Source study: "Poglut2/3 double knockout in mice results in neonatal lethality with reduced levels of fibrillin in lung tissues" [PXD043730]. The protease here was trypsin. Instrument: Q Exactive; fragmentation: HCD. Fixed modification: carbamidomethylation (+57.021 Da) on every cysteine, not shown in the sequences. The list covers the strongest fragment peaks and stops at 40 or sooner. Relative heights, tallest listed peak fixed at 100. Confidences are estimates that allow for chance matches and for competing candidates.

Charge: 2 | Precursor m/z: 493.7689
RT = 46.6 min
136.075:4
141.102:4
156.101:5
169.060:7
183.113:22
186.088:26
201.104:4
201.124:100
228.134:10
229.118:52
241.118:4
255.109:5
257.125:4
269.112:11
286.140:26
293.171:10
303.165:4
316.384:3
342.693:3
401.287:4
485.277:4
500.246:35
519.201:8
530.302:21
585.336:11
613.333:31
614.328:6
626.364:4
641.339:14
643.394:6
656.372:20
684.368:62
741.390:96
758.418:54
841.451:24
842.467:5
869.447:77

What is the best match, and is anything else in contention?
DLDRIAGQV
Probability: 99%

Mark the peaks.
y3: 303.165
y6: 643.394
y7: 758.418
b2: 229.118
b4: 500.246
b5: 613.333
b6: 684.368
b6^2: 342.693
b7: 741.390
b8: 869.447
y2-H2O: 228.134
y3-NH3: 286.140
y6-NH3: 626.364
a2: 201.124
a5: 585.336
a6: 656.372
a8: 841.451
internal-GQ: 186.088
internal-AGQ: 257.125

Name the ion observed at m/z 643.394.
At m/z 643.394: y6, corresponding to the last 6 residues (RIAGQV), charge 1+.